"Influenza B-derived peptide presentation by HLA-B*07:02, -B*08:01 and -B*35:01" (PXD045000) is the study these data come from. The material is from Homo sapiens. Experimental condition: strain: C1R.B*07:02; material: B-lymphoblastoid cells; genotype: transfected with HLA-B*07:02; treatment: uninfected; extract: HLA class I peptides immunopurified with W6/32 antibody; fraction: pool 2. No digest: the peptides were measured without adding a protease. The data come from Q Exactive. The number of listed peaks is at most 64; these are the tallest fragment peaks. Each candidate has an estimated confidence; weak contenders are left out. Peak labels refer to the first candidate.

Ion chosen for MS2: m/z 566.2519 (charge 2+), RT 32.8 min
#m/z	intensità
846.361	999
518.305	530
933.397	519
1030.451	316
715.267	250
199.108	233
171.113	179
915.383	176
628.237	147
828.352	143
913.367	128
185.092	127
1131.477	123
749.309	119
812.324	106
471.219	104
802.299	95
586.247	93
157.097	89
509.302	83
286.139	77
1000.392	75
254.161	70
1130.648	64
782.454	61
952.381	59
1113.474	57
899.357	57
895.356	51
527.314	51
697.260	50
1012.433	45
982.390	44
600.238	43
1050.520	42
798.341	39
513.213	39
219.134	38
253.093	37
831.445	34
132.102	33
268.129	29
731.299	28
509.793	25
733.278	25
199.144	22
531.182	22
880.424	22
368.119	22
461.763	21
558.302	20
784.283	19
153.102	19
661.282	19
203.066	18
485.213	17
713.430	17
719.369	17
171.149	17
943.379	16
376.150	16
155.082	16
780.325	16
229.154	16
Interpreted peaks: 132.102 y1, 219.134 y2, 471.219 y4, 586.247 y5, 749.309 y6, 846.361 y7, 933.397 y8, 1030.451 y9, 199.108 b2, 286.139 b3, 661.282 b6, 798.341 b7, 913.367 b8, 1000.392 b9, 731.299 y6-H2O, 828.352 y7-H2O, 915.383 y8-H2O, 1012.433 y9-H2O, 268.129 b3-H2O, 780.325 b7-H2O, 895.356 b8-H2O, 982.390 b9-H2O, 171.113 a2, 157.097 internal PS-CO, 185.092 internal PS, 203.066 internal DS, 253.093 internal DH, 368.119 internal DHD, 376.150 internal PYD, 531.182 internal YDHD, 628.237 internal PYDHD, 715.267 internal PYDHDS
Possible peptides:
1. TPSPYDHDSL (99%)
PTMs: none | Chemical formula: C49H70N12O19 | Precursor mass error: +1.1 ppm | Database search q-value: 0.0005 | Neutral mass: 1130.489 Da | Stretches of unproven order: none